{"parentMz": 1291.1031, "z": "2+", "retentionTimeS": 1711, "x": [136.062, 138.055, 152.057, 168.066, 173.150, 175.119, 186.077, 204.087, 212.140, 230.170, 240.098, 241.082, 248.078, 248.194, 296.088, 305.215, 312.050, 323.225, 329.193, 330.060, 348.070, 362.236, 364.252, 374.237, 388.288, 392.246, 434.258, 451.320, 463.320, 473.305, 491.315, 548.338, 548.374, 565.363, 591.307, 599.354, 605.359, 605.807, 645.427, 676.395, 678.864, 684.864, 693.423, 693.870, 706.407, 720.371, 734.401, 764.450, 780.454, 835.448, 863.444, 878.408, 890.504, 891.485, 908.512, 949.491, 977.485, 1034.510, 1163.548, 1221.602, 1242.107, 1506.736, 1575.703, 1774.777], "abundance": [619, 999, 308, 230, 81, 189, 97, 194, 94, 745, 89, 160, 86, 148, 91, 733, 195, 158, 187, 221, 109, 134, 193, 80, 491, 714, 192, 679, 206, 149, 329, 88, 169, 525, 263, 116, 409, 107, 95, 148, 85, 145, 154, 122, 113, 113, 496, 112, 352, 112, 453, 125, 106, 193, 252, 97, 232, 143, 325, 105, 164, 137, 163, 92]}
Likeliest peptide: (+304.21)-SVNEENGEVS(+79.97)EDQSQNK(+304.21) (99%)
PTMs: a TMTpro tag on the N-terminus, phosphorylation on S10 and a TMTpro tag on K17
Theoretical neutral mass: 2580.1838 Da
Precursor neutral mass: 2580.192 Da
Residues whose order the peaks leave open: V9-D12
Ion assignments:
- tag ion, 305.22
- a1, 364.25
- b1, 392.25
- y1, 451.32
- a2, 463.32
- b2-18, 473.31
- b2, 491.32
- y2-17, 548.34
- y2, 565.36
- b3, 605.36
- y3-17, 676.40
- y3, 693.42
- a4, 706.41
- b4, 734.40
- y4, 780.45
- a5, 835.45
- b5, 863.44
- y5-18, 890.50
- y5-17, 891.49
- y5, 908.51
- a6, 949.49
- b6, 977.49
- b7, 1034.51
- b8, 1163.55
- y8-98, 1221.60
- parent-98(2+), 1242.11
- y11-98, 1506.74
- b12-98, 1575.70

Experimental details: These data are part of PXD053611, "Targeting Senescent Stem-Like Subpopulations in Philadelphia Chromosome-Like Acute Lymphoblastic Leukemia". Biological source: Mus musculus. Sample conditions: run type: fraction series; material: leukemia cells from xenograft; health: CRLF2-rearranged Ph-like B-cell acute lymphoblastic leukemia; treatment: ruxolitinib in vivo; extract: TiO2 phosphopeptide enrichment; mixed channels: ruxolitinib 0, 3, 7, 28, 56 days in two xenograft models; fraction: 8. Digestion protease: trypsin. How were the spectra acquired? On Q Exactive HF, using HCD.